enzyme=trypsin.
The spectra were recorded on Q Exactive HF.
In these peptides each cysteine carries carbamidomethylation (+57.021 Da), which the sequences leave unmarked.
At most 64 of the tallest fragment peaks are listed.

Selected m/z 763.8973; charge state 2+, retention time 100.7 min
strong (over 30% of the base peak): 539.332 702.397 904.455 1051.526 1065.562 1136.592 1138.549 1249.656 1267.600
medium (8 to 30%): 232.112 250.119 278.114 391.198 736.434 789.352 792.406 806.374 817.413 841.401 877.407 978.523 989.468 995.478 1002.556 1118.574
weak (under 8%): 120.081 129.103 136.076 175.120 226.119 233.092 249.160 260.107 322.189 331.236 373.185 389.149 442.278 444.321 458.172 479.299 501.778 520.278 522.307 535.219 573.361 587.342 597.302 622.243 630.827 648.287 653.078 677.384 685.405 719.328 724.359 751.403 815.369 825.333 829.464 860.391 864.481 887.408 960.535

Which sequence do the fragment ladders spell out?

The precursor ion (m/z 763.8973, charge 2+) has a neutral mass of 1525.780 Da.

The y-ion series, read from the C-terminus, with a start of 19.018 (water plus a proton):
y ion 331.236: +312.218 = possibly R + R
y ion 444.321: +113.085 = L/I
y ion 573.361: +129.040 = E
y ion 736.434: +163.073 = Y
y ion 864.481: +128.047 = Q
y ion 978.523: +114.042 = N
y ion 1065.562: +87.039 = S
y ion 1136.592: +71.030 = A
From: last y ion; to: whole peptide (MH+); difference: 390.20 = unidentified residues

b series, N-terminal residue first, counted from a proton (1.007):
b2 278.114: +277.107 = perhaps N + Y (order unknown)
b3 391.198: +113.084 = L/I
b ion 1267.600: +876.402 = unidentified residues
From: last b ion; to: whole peptide (MH+ - H2O); difference: 241.18 = perhaps K + L/I (order unknown)

Across the two ladders, b 1267.600 to the complement of y 331.236: 71.04 = A

That gives {277.107}LASNQYELA{241.18}; these steps do not settle the rest. Any L could be I.

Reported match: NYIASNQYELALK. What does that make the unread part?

The gap of 277.107 is NY, calculated 277.106.
The gap of 241.18 is LK, calculated 241.179.
Its calculated mass is 1525.778 Da, and the precursor gives 1525.780.

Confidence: near certain, 99%
Fragment ions:
  331.236 y3
  444.321 y4
  573.361 y5
  736.434 y6
  864.481 y7
  978.523 y8
  1065.562 y9
  1136.592 y10
  1249.656 y11
  278.114 b2
  391.198 b3
  1267.600 b11
  129.103 y1-H2O
  1118.574 y10-H2O
  260.107 b2-H2O
  373.185 b3-H2O
  250.119 a2
  535.219 int(NQYE)
  136.076 imm Y